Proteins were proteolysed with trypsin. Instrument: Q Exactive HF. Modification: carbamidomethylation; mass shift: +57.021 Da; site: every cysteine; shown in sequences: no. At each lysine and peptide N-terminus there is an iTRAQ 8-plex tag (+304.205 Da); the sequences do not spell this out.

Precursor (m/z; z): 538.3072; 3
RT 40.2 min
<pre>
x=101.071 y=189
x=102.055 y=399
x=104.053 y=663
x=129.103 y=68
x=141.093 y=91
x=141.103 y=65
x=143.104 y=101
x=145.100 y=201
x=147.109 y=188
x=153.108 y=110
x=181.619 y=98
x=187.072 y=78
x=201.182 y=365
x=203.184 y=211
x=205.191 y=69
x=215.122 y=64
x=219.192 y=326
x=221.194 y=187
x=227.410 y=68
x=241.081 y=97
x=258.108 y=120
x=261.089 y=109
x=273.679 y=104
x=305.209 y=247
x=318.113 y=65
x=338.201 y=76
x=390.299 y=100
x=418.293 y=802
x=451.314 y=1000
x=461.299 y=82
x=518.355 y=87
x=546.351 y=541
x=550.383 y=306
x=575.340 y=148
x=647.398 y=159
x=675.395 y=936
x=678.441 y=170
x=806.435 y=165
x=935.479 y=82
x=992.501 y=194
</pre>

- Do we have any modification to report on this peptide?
  Modifications to report: none.

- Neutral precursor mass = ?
  1611.900 Da, calculated as (m/z − 1.00728) × 3.

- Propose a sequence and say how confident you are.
  LQEMEGAVK
Confidence: secure
Not ruled out: none found

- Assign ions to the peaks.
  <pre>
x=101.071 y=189 Q immonium
x=102.055 y=399 E immonium
x=104.053 y=663 M immonium
x=129.103 y=68 unassigned
x=141.093 y=91 unassigned
x=141.103 y=65 unassigned
x=143.104 y=101 unassigned
x=145.100 y=201 unassigned
x=147.109 y=188 unassigned
x=153.108 y=110 unassigned
x=181.619 y=98 unassigned
x=187.072 y=78 internal EG
x=201.182 y=365 unassigned
x=203.184 y=211 unassigned
x=205.191 y=69 unassigned
x=215.122 y=64 unassigned
x=219.192 y=326 unassigned
x=221.194 y=187 unassigned
x=227.410 y=68 unassigned
x=241.081 y=97 unassigned
x=258.108 y=120 internal QE
x=261.089 y=109 internal EM
x=273.679 y=104 unassigned
x=305.209 y=247 cleaved tag
x=318.113 y=65 internal MEG
x=338.201 y=76 unassigned
x=390.299 y=100 a1
x=418.293 y=802 b1
x=451.314 y=1000 y1
x=461.299 y=82 unassigned
x=518.355 y=87 a2
x=546.351 y=541 b2
x=550.383 y=306 y2
x=575.340 y=148 unassigned
x=647.398 y=159 a3
x=675.395 y=936 b3
x=678.441 y=170 y4
x=806.435 y=165 b4
x=935.479 y=82 b5
x=992.501 y=194 b6
</pre>